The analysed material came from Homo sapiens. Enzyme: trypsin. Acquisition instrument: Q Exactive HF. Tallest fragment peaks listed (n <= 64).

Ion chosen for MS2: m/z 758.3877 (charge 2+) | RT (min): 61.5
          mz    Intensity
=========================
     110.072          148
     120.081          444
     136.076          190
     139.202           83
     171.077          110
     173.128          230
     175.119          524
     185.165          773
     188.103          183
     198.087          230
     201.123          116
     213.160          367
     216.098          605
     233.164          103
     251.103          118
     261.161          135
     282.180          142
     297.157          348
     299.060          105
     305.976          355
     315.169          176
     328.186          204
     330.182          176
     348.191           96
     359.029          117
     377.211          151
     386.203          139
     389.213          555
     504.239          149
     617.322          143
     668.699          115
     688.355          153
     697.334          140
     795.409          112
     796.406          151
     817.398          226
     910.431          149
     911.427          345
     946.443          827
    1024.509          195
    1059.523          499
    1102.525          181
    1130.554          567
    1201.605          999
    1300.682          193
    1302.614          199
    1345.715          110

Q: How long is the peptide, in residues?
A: Residues: 14.

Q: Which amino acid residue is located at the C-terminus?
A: Arginine (R)

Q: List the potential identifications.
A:
  NTVAAIEEALDVDR 0.99

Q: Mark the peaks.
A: y11 1201.605 | y8 946.443 | b2 216.098 | y10 1130.554 | y3 389.213 | y1 175.119 | y9 1059.523 | b3-H2O 297.157 | int(TV-CO) 173.128 | b2-H2O 198.087 | y7 817.398 | int(LDV) 328.186 | y12 1300.682 | a2 188.103 | b3 315.169 | y6 688.355 | y4 504.239 | y5 617.322 | b4 386.203 | int(TV) 201.123

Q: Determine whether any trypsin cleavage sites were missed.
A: No, none.

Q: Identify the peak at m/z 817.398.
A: Ion y7 is the peak at m/z 817.398: the last 7 residues (EALDVDR), charge 1+.

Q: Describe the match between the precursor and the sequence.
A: Error in ppm: +2.1 (calculated m/z 758.3861).

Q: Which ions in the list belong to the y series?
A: y1, y3, y4, y5, y6, y7, y8, y9, y10, y11 and y12.